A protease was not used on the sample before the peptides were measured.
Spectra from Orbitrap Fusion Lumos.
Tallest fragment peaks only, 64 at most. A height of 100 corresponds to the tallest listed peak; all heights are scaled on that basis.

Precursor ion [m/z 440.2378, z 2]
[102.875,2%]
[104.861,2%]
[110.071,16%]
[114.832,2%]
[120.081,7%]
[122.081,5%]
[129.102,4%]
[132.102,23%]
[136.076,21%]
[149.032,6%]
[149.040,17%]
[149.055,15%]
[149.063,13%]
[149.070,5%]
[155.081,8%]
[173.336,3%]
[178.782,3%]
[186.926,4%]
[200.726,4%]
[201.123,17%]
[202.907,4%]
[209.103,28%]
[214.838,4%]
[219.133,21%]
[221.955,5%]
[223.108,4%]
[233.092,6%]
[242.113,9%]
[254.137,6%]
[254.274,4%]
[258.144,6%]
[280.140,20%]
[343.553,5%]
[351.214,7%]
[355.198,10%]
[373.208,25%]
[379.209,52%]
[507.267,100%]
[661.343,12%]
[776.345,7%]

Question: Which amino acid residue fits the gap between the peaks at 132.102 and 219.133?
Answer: It works out to 87.031, which fits serine (S) (residue mass 87.032).

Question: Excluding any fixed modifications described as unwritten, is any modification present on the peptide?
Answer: No modification to report.

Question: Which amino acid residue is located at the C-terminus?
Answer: That is leucine or isoleucine (L/I).

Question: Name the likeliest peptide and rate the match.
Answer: HAAVQPGSL [0.99]

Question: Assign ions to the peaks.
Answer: 507.267 b5 | 379.209 b4 | 209.103 b2 | 373.208 y4 | 132.102 y1 | 219.133 y2 | 280.140 b3 | 201.123 y2-H2O | 110.071 imm H | 661.343 b7 | 355.198 y4-H2O | 242.113 internal PGS | 155.081 internal PG | 351.214 a4 | 258.144 y3-H2O | 254.137 b5²⁺